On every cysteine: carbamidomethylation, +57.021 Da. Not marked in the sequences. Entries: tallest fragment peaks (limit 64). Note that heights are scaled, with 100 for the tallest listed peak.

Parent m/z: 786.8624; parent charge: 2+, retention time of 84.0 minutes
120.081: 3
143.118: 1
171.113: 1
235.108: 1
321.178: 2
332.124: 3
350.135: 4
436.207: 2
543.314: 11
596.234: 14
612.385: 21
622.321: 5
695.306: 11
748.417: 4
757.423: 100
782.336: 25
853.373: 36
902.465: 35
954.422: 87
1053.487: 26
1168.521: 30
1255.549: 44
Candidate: GIFSDVTASVCN[+0.9840]SSK - secure, 99%
Modified residues: deamidation on N12
Matched intensity: 62%
Bonds covered: 11 of 14
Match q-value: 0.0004
Protein's organism: Homo sapiens
Peak annotations: 120.081 is immonium F, 143.118 is a2, 171.113 is b2, 235.108 is int. FS, 321.178 is y3, 332.124 is int. FSD-18, 350.135 is int. FSD, 436.207 is y4, 596.234 is y5, 695.306 is y6, 782.336 is y7, 853.373 is y8, 954.422 is y9, 1053.487 is y10, 1168.521 is y11, 1255.549 is y12

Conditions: Source species: Homo sapiens. Decellularized tissue sections; ECM enriched, solubilized in 8 M urea, reduced, alkylated, Lys-C and trypsin digested; label-free nanoUPLC-MS/MS (Orbitrap), Mascot search. Experimental condition: clinical group: ovarian cancer metastasis; extract: ECM enrichment, urea solubilization, trypsin digest. The digestion used trypsin. Instrument for these spectra: Q Exactive.